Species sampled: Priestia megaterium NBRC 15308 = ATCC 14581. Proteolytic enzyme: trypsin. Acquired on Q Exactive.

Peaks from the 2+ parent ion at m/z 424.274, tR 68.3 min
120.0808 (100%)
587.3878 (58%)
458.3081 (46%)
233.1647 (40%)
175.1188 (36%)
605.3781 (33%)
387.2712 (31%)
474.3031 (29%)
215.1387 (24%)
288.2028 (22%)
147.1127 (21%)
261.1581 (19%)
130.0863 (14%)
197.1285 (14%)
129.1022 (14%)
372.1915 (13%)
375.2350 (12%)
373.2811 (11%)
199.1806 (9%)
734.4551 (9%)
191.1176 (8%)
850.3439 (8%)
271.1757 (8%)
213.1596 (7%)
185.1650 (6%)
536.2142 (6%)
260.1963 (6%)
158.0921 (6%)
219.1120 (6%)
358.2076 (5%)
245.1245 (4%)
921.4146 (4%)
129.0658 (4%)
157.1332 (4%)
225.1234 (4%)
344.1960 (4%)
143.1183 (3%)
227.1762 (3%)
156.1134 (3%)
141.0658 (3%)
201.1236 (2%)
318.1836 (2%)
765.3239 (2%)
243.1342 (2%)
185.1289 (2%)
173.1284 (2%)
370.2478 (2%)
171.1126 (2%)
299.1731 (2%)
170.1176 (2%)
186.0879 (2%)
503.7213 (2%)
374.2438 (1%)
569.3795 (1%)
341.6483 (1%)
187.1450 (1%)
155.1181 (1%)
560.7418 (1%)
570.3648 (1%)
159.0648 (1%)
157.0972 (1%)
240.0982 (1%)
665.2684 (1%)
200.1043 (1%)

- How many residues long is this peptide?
  7 residues.

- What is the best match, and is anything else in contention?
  {"LFIVLSR": "95%"}

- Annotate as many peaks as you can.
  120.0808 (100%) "imm F"
587.3878 (58%) "y5"
458.3081 (46%) "unassigned"
233.1647 (40%) "a2"
175.1188 (36%) "y1"
605.3781 (33%) "unassigned"
387.2712 (31%) "unassigned"
474.3031 (29%) "y4"
215.1387 (24%) "unassigned"
288.2028 (22%) "unassigned"
147.1127 (21%) "unassigned"
261.1581 (19%) "b2"
130.0863 (14%) "unassigned"
197.1285 (14%) "unassigned"
129.1022 (14%) "unassigned"
372.1915 (13%) "unassigned"
375.2350 (12%) "y3"
373.2811 (11%) "unassigned"
199.1806 (9%) "unassigned"
734.4551 (9%) "y6"
191.1176 (8%) "unassigned"
850.3439 (8%) "unassigned"
271.1757 (8%) "unassigned"
213.1596 (7%) "internal-IV"
185.1650 (6%) "internal-IV-CO"
536.2142 (6%) "unassigned"
260.1963 (6%) "unassigned"
158.0921 (6%) "y1-NH3"
219.1120 (6%) "unassigned"
358.2076 (5%) "y3-NH3"
245.1245 (4%) "y2-NH3"
921.4146 (4%) "unassigned"
129.0658 (4%) "unassigned"
157.1332 (4%) "unassigned"
225.1234 (4%) "unassigned"
344.1960 (4%) "unassigned"
143.1183 (3%) "unassigned"
227.1762 (3%) "unassigned"
156.1134 (3%) "unassigned"
141.0658 (3%) "unassigned"
201.1236 (2%) "internal-LS"
318.1836 (2%) "unassigned"
765.3239 (2%) "unassigned"
243.1342 (2%) "unassigned"
185.1289 (2%) "unassigned"
173.1284 (2%) "internal-LS-CO"
370.2478 (2%) "unassigned"
171.1126 (2%) "unassigned"
299.1731 (2%) "unassigned"
170.1176 (2%) "unassigned"
186.0879 (2%) "unassigned"
503.7213 (2%) "unassigned"
374.2438 (1%) "b3"
569.3795 (1%) "y5-H2O"
341.6483 (1%) "unassigned"
187.1450 (1%) "unassigned"
155.1181 (1%) "unassigned"
560.7418 (1%) "unassigned"
570.3648 (1%) "y5-NH3"
159.0648 (1%) "unassigned"
157.0972 (1%) "unassigned"
240.0982 (1%) "unassigned"
665.2684 (1%) "unassigned"
200.1043 (1%) "unassigned"

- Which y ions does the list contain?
  y1, y3, y4, y5 and y6.

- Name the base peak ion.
  m/z 120.0808 is identified as imm F, representing the immonium ion of phenylalanine.